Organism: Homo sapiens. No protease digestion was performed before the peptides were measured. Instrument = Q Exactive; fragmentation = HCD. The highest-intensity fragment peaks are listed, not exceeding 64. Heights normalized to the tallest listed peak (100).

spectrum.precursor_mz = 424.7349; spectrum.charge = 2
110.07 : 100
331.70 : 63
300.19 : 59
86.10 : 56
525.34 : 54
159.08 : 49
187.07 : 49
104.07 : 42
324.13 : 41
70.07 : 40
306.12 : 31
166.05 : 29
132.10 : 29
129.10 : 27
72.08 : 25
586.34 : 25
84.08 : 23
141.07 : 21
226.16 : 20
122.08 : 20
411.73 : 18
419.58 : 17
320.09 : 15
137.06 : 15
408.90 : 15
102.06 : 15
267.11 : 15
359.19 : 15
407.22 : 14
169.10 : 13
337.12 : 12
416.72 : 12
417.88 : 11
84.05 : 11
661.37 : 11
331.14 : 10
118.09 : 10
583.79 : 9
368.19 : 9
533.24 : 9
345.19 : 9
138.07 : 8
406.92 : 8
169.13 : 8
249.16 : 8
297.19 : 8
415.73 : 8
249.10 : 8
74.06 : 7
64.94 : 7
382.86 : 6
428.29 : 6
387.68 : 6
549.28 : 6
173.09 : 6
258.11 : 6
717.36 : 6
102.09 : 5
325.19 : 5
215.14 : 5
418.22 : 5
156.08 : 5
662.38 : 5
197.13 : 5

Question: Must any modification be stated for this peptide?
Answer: No reportable modification.

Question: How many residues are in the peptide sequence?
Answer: It has 8 residues.

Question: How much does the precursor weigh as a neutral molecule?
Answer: 847.455 Da, where the mass equals 2 times (m/z − 1.00728).

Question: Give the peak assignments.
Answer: 110.07 (imm. H) | 331.70 (y(6)(2+)) | 300.19 (y(3)) | 86.10 (imm. L/I) | 525.34 (y(5)) | 159.08 (a(2)) | 187.07 (b(2)) | 324.13 (b(3)) | 70.07 (imm. P) | 306.12 (b(3)-H2O) | 132.10 (y(1)) | 84.08 (imm. K-NH3) | 226.16 (int PK) | 102.06 (imm. E) | 267.11 (int EH) | 359.19 (b(7)(2+)) | 169.10 (int PA) | 84.05 (imm. E-H2O) | 297.19 (int KPA) | 415.73 (precursor-H2O(2+)) | 249.10 (int EH-H2O) | 428.29 (y(4)) | 549.28 (b(5))

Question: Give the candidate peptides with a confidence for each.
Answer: GEHPKPAL, 99%

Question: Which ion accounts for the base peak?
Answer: Ion: imm. H. m/z: 110.07. Corresponds to the immonium ion of histidine.

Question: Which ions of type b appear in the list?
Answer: b2, b3, b5 and b7.

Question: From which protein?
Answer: Semaphorin-4D (SEMA4D, Q92854), residues 804 to 811.

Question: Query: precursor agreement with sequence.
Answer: We calculate m/z 424.7349, so the error is +0.1 ppm.